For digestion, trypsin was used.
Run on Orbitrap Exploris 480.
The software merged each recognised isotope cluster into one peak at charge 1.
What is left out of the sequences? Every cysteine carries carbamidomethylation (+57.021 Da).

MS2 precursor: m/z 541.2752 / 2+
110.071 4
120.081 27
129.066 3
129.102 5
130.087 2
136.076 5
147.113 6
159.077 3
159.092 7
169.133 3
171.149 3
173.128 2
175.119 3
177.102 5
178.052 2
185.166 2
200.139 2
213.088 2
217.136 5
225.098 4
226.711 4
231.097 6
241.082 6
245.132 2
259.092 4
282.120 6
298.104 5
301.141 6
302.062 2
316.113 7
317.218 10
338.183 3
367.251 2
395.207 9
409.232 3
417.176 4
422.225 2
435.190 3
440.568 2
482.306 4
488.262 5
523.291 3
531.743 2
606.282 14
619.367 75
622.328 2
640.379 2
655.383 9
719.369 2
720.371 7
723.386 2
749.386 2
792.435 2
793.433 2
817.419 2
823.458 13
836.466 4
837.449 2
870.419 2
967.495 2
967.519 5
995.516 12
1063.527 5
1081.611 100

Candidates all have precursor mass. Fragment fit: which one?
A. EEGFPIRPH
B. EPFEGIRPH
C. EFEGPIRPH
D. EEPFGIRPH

Choice A (EEGFPIRPH). The b and y ion matches total 5 for A, 1 for B, 2 for C and 3 for D.

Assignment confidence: strong
Ions assigned:
110.071,H immonium
120.081,F immonium
231.097,a2
241.082,b2-H2O
259.092,b2
298.104,b3-H2O
316.113,b3
409.232,y3
619.367,y5
823.458,y7